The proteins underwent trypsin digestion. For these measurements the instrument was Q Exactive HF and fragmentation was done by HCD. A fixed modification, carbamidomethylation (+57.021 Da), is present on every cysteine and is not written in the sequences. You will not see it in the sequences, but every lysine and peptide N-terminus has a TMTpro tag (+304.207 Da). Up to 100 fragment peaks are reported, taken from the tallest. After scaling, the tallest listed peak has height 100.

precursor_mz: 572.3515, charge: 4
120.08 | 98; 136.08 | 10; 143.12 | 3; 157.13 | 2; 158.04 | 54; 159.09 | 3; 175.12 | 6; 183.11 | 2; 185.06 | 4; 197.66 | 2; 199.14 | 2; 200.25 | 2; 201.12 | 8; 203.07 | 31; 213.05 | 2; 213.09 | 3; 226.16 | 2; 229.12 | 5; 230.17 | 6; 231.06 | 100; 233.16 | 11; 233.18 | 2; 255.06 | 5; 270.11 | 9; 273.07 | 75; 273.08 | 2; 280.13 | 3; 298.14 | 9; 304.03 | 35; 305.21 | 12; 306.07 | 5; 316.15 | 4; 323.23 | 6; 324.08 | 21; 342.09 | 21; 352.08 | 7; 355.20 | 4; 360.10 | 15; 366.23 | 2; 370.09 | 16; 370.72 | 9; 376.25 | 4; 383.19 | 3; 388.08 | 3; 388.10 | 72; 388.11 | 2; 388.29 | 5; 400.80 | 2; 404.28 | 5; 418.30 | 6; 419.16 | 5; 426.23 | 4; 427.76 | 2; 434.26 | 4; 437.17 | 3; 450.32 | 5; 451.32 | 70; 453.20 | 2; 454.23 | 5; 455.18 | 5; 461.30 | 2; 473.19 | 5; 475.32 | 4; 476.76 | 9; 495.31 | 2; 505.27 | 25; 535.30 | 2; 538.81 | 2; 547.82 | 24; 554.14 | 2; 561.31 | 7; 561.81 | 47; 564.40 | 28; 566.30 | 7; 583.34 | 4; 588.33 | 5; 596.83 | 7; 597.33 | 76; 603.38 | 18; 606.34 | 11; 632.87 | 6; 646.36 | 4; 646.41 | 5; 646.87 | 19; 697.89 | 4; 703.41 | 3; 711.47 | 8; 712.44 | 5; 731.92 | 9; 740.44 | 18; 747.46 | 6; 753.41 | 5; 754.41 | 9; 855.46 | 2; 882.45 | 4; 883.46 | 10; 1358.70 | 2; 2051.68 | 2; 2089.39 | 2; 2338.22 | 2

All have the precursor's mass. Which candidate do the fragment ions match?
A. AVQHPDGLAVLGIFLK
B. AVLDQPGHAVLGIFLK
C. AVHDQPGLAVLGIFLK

Option: A; peptide: AVQHPDGLAVLGIFLK.

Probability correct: 0.99
What each peak is:
ion	m/z
Imm-F	120.08
y1++	226.16
int. PDG	270.11
cleaved tag	305.21
b4++	370.72
b1+	376.25
int. PDGL	383.19
y1+	451.32
int. PDGLA	454.23
b2+	475.32
b6++	476.76
b7++	505.27
b8++	561.81
y2+	564.40
b9-H2O++	588.33
b9++	597.33
b3+	603.38
b10++	646.87
b11++	703.41
y3+	711.47
a4+	712.44
b12++	731.92
b4+	740.44